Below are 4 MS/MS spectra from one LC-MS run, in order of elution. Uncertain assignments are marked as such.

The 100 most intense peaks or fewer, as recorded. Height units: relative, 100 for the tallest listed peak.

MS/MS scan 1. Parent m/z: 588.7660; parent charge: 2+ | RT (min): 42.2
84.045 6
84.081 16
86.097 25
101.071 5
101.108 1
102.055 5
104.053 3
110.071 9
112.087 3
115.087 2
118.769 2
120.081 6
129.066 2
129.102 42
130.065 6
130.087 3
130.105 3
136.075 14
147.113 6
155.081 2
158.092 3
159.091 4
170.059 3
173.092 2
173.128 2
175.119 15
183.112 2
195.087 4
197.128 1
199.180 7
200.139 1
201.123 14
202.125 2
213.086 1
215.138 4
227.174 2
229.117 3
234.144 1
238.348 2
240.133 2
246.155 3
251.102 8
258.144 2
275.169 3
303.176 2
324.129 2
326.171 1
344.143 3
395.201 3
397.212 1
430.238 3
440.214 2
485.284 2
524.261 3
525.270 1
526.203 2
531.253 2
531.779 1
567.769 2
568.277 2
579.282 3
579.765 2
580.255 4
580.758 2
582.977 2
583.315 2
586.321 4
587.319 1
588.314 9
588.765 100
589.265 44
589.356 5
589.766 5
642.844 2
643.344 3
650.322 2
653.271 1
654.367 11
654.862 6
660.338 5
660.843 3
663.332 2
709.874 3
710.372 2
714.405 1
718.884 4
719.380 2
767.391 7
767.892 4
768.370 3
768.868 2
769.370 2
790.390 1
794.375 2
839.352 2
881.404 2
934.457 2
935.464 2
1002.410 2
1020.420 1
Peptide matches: no reliable match

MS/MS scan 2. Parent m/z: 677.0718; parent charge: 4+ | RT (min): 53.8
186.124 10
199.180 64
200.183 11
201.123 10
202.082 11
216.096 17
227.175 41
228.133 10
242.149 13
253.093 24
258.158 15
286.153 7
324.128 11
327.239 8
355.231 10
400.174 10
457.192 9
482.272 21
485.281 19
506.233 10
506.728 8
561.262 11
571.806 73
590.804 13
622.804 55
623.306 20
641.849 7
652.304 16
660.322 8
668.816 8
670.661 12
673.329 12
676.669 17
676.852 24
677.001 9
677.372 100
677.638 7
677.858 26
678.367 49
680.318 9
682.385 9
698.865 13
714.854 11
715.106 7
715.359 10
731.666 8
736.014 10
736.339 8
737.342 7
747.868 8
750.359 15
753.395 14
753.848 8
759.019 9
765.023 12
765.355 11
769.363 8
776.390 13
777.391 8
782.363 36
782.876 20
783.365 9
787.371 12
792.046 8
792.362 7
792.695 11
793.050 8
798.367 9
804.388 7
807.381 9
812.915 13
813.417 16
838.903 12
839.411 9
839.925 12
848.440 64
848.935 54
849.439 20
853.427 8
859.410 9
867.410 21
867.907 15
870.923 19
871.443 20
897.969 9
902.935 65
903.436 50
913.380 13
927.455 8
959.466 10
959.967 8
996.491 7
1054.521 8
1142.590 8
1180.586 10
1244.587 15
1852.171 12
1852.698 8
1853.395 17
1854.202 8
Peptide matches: unidentified

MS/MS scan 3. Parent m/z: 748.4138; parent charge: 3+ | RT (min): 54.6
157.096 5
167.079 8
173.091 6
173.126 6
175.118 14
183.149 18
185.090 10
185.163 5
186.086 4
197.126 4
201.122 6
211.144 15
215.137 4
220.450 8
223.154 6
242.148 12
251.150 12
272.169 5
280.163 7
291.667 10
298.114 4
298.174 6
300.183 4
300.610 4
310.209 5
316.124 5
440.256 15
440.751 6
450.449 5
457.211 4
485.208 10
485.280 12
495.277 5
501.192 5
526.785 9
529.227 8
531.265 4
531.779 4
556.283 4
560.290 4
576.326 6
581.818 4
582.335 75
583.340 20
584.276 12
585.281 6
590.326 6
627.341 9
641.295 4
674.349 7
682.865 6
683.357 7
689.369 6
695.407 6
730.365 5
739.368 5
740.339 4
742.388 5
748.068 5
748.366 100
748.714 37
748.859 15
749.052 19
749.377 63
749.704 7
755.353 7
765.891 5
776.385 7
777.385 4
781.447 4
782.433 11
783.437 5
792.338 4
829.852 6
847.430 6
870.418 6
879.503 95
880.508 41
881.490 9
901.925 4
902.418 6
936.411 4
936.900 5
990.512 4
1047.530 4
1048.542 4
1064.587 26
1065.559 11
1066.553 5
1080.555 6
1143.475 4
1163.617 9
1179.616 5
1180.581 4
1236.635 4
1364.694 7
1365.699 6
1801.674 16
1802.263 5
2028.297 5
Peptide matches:
1. EQRPRERPGFPPRGPRPGR picked at isotope +1 (prob. 30%)
Explained peaks:
y(1)	175.118
b(10)²⁺	627.341
b(10)-NH3	1236.635
precursor-NH3³⁺	742.388

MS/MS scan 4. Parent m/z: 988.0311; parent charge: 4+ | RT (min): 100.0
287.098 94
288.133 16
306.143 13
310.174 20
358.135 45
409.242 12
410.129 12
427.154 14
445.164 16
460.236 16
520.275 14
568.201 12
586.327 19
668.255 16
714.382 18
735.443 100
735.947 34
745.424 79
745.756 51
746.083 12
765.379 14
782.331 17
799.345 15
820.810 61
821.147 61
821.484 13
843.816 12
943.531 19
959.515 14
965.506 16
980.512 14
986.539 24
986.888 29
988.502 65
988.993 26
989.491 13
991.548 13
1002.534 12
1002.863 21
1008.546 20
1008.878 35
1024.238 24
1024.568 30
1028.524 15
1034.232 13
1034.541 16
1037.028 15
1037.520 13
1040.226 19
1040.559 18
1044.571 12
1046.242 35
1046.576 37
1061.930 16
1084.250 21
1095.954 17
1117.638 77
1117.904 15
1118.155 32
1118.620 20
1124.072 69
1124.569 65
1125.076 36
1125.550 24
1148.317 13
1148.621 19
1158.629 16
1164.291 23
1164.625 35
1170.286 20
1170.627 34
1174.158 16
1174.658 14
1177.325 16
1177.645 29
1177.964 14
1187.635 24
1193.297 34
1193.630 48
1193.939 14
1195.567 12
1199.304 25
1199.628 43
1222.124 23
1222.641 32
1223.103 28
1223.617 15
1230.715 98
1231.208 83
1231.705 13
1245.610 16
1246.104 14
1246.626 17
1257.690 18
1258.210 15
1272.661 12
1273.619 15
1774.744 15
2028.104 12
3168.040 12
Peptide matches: unknown

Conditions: The sample comes from Homo sapiens. Experimental condition: strain: HEK293; material: cell lysate; extract: GFP-Trap affinity pull-down. Enzymatic digestion was performed using trypsin. Acquisition: HCD on Q Exactive HF-X.